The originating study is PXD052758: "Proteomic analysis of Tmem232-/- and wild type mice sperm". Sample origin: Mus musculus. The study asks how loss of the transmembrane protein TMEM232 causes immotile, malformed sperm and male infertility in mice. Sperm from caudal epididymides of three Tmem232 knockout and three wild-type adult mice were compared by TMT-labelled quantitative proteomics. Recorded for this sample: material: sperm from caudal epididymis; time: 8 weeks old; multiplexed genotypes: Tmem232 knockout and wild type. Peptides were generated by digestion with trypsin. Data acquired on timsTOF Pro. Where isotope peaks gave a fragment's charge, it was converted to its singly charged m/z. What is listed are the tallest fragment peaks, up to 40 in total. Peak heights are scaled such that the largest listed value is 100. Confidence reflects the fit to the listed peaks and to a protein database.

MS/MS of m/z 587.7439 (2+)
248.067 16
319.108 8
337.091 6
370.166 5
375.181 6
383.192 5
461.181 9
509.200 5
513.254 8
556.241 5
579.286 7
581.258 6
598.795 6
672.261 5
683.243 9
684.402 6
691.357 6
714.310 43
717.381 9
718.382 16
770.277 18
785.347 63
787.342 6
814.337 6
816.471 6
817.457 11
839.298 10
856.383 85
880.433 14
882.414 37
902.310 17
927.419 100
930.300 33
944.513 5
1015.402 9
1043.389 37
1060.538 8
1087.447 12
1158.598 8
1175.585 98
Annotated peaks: b2 (248.07); y7 (785.35); y8 (856.38); y9 (927.42); y10 (1087.45)
Candidate peptides:
1) SC(+57.02)AASGFDFGR (probable)
Elemental formula: C49H71N15O17S; Calculated mass: 1173.4873 Da; Explained intensity: 36%; Cleavages seen: 4 of 10; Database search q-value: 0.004; From protein: IgM heavy chain VDJ region (X5J4P9); Protein positions: 1-11; Taxon: Mus musculus; Residues whose order the peaks leave open: S5-R11